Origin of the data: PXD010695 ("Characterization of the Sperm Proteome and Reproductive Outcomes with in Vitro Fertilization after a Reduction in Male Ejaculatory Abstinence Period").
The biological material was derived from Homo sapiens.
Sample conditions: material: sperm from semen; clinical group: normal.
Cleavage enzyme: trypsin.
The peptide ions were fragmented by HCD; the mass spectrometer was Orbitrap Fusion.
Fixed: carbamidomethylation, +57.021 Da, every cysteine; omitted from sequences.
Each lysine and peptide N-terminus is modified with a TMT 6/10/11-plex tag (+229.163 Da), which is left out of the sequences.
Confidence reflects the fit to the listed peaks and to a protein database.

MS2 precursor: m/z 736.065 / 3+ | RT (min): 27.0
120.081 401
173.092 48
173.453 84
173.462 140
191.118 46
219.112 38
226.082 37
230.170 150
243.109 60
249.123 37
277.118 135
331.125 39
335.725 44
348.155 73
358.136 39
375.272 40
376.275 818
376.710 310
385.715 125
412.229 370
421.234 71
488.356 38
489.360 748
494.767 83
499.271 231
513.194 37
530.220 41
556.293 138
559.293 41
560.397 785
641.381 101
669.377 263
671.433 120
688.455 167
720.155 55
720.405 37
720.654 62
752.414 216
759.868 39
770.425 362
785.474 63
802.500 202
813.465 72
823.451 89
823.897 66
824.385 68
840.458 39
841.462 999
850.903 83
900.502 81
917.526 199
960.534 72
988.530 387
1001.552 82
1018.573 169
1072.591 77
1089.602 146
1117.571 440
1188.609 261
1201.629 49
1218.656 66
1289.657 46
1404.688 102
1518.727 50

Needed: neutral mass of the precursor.
Evaluating 3 × (m/z − 1.00728) gives 2205.173 Da.

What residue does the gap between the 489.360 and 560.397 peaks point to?
They sit 71.037 apart, and that matches alanine (A) (residue mass 71.037).

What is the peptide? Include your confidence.
  GPDGLTAFEATDNQAIK - confident

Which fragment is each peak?
b7 841.462, y1 376.275, y3 560.397, y2 489.360, b9 1117.571, imm(F) 120.081, b8 988.530, b6 770.425, b5 669.377, b10 1188.609, b3 499.271, b6-18 752.414, y5 802.500, y6 917.526, y7 1018.573, y4 688.455, tag ion 230.170, y8 1089.602, b4 556.293, int(FE) 277.118, y4-17 671.433, b12 1404.688, a5 641.381, b7-18 823.451, y7-17 1001.552, y6-17 900.502, y8-17 1072.591, int(AFE) 348.155, a7 813.465, a8 960.534, y9 1218.656, y5-17 785.474, int(NQ) 243.109, b13 1518.727, y9-17 1201.629, int(TA) 173.092, int(AF-28) 191.118, b11 1289.657, int(TDN) 331.125, int(DNQ) 358.136, int(AF) 219.112, int(FE-28) 249.123

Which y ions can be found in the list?
y1, y2, y3, y4, y5, y6, y7, y8 and y9.

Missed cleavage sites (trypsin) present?
Zero.